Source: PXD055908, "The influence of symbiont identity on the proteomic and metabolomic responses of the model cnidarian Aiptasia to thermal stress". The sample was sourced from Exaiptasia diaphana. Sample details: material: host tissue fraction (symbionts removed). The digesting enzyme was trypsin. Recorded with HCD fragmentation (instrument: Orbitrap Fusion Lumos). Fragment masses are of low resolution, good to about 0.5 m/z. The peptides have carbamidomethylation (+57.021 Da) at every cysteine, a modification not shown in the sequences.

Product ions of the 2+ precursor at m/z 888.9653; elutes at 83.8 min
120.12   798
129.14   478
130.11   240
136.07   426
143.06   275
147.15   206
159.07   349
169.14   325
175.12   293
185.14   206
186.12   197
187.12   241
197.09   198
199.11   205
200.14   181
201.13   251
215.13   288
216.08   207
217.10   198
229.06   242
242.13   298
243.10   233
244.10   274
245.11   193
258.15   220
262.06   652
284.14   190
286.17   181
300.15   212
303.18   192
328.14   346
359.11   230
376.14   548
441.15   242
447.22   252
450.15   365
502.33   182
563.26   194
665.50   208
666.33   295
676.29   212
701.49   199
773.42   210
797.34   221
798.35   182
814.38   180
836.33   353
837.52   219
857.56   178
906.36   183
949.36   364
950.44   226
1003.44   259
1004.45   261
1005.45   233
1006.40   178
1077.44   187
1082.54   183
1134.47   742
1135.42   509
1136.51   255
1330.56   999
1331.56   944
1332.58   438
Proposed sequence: FNNAPVGQLCLIFAGR
Confidence: almost certain
Modified residues: only the fixed ones | Elemental formula: C80H125N23O21S | Theoretical neutral mass: 1775.9141 Da | Mass error: +1.1 ppm | Cleavages seen: 12 of 15 | Species: Exaiptasia diaphana | Observed mass: 1775.916 Da
Assignments:
y1 175.12
y3 303.18
y4 450.15
y5 563.26
y6 676.29
y7 836.33
y8 949.36
y9 1077.44
y10 1134.47
y12 1330.56
y13(2+) 701.49
b2 262.06
b3 376.14
b4 447.22
b2-H2O 244.10
b3-NH3 359.11
y7+i 837.52
y8+i 950.44
y10+i 1135.42
y12+i 1331.56